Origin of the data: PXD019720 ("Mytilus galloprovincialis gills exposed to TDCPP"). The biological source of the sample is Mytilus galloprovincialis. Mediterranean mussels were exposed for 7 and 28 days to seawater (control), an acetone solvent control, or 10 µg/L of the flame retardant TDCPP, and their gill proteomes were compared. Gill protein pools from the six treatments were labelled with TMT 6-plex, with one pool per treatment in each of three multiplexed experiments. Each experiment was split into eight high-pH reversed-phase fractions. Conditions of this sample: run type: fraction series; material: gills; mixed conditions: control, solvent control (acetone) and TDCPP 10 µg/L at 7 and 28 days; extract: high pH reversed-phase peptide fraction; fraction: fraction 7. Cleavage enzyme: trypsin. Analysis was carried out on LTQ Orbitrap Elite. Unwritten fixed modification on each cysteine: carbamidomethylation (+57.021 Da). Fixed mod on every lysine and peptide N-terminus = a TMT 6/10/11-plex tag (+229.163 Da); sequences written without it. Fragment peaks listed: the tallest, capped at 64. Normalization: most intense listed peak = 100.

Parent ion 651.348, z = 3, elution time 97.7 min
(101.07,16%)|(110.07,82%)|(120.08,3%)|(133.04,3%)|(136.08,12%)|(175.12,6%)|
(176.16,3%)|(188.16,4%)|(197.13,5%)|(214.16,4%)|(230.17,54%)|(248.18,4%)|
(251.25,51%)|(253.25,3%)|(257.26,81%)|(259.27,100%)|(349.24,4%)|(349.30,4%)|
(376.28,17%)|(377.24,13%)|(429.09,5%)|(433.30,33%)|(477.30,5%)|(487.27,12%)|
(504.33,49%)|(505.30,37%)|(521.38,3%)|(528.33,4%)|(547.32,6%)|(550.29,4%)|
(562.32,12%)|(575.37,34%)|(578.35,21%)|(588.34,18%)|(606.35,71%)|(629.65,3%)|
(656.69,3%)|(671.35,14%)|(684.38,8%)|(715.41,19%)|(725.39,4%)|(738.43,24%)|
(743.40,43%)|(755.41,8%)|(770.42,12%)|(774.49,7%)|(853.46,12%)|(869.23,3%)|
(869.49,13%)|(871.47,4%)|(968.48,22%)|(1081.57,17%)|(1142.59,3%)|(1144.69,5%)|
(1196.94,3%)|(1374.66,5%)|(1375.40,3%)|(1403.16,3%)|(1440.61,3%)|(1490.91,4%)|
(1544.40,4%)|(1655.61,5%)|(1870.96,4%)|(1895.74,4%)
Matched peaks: 376.28 (y1) | 433.30 (y2) | 504.33 (y3) | 575.37 (y4) | 738.43 (y5) | 853.46 (y6) | 968.48 (y7) | 1081.57 (y8) | 377.24 (b1) | 505.30 (b2) | 606.35 (b3) | 743.40 (b4) | 871.47 (b5) | 550.29 (b7++) | 588.34 (b3-H2O) | 725.39 (b4-H2O) | 349.24 (a1) | 477.30 (a2) | 578.35 (a3) | 715.41 (a4) | 101.07 (Imm-Q) | 110.07 (Imm-H) | 120.08 (Imm-F) | 136.08 (Imm-Y) | 230.17 (cleaved tag)
Match: FQTHQIDDYAAGK
Confidence: 99%
PTMs: only the fixed ones; Calculated mass: 1951.0205 Da; Matched intensity: 59%; Backbone bonds with an ion: 12 of 12; Observed mass: 1951.022 Da; Order taken from the database: none